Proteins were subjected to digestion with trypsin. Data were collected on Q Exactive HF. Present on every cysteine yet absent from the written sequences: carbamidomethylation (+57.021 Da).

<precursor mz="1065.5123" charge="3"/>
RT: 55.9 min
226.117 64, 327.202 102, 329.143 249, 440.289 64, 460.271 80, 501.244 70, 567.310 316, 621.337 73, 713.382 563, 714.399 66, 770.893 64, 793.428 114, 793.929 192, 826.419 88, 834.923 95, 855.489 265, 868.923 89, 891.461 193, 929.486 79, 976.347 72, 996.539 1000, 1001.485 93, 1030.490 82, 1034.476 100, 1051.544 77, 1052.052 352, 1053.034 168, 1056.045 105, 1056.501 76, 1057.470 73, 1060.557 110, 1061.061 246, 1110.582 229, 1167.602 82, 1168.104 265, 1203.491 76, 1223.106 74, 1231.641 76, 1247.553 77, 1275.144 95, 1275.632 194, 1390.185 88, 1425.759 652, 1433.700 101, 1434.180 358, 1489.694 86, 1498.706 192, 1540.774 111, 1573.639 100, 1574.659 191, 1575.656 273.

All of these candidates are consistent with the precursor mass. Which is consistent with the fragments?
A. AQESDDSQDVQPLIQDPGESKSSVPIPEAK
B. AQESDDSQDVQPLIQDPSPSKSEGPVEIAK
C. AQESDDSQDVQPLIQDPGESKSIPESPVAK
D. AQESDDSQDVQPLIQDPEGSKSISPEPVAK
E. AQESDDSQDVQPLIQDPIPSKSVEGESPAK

Selected: B, AQESDDSQDVQPLIQDPSPSKSEGPVEIAK. Tally of matched b and y ions: 16 for A, 19 for B, 16 for C, 16 for D and 16 for E.

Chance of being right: 99%
Annotated peaks:
226.12	internal QP
329.14	b3
460.27	y4
567.31	internal PLIQD
621.34	y12^2
713.38	y14^2
770.89	y15^2
826.42	y16-NH3^2
834.92	y16^2
891.46	y17^2
929.49	y9
976.35	b9
996.54	y19^2
1051.54	y20-H2O^2
1052.05	y20-NH3^2
1060.56	y20^2
1061.06	y20^2 M+1
1167.60	y22^2
1203.49	b11
1223.11	y23-NH3^2
1231.64	y23^2
1275.14	y24^2
1390.19	y26^2
1425.76	y14
1433.70	y27^2
1489.69	y28-NH3^2
1540.77	y15